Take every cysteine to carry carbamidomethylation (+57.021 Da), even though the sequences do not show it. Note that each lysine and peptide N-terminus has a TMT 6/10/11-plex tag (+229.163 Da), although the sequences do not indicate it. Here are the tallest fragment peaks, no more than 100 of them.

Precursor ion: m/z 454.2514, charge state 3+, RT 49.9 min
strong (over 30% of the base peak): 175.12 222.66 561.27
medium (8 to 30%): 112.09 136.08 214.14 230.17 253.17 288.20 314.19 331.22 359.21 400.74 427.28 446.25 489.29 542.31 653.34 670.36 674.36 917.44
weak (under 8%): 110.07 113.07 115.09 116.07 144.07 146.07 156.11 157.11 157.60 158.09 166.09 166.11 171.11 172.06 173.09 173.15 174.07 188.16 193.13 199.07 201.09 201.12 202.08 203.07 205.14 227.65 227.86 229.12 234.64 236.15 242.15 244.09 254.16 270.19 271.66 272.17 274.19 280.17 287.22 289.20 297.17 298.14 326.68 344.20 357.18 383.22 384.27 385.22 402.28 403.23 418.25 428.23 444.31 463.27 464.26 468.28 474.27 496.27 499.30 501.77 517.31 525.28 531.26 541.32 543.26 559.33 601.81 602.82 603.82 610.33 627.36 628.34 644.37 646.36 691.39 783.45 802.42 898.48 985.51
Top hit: ESDLQDLRR (0.99)
Calculated monoisotopic mass: 1359.7309 Da
Precursor error: +1.1 ppm
Matched intensity: 72%
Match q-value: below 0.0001
Order not shown by the fragments: none
Labelled peaks: 175.12: y1 +R; 331.22: y2 +R; 166.11: y2²⁺; 444.31: y3 +L; 222.66: y3²⁺; 559.33: y4 +D; 280.17: y4²⁺; 344.20: y5²⁺ +Q; 400.74: y6²⁺ +L; 501.77: y8²⁺ +SD; 359.21: b1 +E; 446.25: b2 +S; 561.27: b3 +D; 674.36: b4 +L; 802.42: b5 +Q; 917.44: b6 +D; 157.11: y1-H2O; 158.09: y1-NH3; 314.19: y2-NH3; 157.60: y2-NH3²⁺; 427.28: y3-NH3; 214.14: y3-NH3²⁺; 541.32: y4-H2O; 542.31: y4-NH3; 271.66: y4-NH3²⁺; 670.36: y5-NH3; 783.45: y6-NH3; 898.48: y7-NH3; 985.51: y8-NH3; 428.23: b2-H2O; 543.26: b3-H2O; 418.25: a2; 646.36: a4; 201.12: internal-DL-CO; 203.07: internal-SD; 229.12: internal-DL; 242.15: internal-LQ; 244.09: internal-QD; 270.19: internal-LR; 357.18: internal-DLQ; 385.22: internal-DLR; 112.09: immonium R-NH3; 230.17: whole tag

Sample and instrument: The sample analysed here came from Drosophila melanogaster. Sample conditions: extract: iPOND streptavidin pull-down of EdU-labelled nascent chromatin; multiplexed conditions: EdU pulse and thymidine chase replicates. The protease used was trypsin. Method used for fragmentation: HCD.